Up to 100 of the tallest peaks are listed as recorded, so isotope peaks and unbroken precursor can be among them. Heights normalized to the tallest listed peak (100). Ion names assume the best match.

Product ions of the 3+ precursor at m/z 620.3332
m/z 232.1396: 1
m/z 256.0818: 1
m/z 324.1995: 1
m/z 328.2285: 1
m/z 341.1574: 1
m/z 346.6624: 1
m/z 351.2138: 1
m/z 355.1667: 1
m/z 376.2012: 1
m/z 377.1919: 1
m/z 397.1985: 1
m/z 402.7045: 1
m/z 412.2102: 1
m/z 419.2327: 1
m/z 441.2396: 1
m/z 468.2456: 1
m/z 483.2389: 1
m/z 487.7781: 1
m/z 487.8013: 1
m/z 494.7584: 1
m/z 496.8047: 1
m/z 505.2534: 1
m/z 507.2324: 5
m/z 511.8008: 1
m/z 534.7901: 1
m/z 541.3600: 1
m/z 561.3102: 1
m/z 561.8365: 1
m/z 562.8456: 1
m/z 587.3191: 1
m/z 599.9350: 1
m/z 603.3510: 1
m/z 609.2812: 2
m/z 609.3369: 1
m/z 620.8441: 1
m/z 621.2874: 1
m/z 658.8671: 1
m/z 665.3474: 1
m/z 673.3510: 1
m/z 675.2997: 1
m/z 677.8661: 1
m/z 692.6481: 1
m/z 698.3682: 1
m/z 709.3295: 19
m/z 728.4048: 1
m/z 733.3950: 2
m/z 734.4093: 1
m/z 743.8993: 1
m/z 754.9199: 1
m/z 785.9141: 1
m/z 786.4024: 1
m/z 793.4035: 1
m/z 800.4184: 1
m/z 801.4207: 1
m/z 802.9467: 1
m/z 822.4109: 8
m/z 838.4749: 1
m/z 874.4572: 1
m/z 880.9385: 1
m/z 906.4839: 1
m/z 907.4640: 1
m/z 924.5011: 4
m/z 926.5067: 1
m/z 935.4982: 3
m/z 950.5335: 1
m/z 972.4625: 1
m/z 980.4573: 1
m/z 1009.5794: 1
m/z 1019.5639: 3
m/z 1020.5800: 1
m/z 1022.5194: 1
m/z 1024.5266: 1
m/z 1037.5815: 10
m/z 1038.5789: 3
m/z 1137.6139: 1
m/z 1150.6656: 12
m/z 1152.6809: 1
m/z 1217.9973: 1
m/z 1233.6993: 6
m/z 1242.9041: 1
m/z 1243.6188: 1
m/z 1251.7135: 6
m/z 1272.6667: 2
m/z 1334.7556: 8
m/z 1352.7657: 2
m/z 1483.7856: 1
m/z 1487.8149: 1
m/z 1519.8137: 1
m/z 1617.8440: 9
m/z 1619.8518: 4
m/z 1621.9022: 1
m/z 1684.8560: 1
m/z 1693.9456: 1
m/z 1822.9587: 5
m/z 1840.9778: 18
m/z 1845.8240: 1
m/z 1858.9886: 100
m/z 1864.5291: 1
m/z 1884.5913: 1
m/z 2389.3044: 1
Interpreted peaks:
ion	m/z
y3 +SNR	376.2012
y4 +M	507.2324
y6 +TT	709.3295
y6^2	355.1667
y7 +L	822.4109
y8 +L	935.4982
y8^2	468.2456
y9 +S	1022.5194
y11 +HL	1272.6667
y12^2 +K(hib)	743.8993
y13 +M	1617.8440
b4	587.3191
b6^2 +HL	419.2327
b7 +S	924.5011
b8 +L	1037.5815
b9 +L	1150.6656
b10 +T	1251.7135
b11 +T	1352.7657
b12 +M	1483.7856
b13^2 +S	785.9141
b14 +N	1684.8560
y7-18^2	402.7045
y13-18^2	800.4184
b7-18	906.4839
b7-17	907.4640
b8-18	1019.5639
b10-18	1233.6993
b11-18	1334.7556
b12-18^2	733.3950
a8	1009.5794
p	1858.9886
int. MK(hib)H	483.2389
b8+i	1038.5789
Best hit: LQMK(hib)HLSLLTTMSNR
ID confidence: 90%
PTMs: hydroxyisobutyrylation on K4 | Elemental formula: C79H139N23O24S2 | Matched intensity: 75% | From protein: Vitamin D-binding protein (Gc, P21614) | Protein's organism: Mus musculus

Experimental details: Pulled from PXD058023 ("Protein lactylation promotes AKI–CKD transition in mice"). The sample originates from Mus musculus. Digestion enzyme: trypsin. Spectra were acquired on timsTOF Pro. Multiply charged fragments may be listed at their singly charged m/z, since the data were charge-deconvoluted.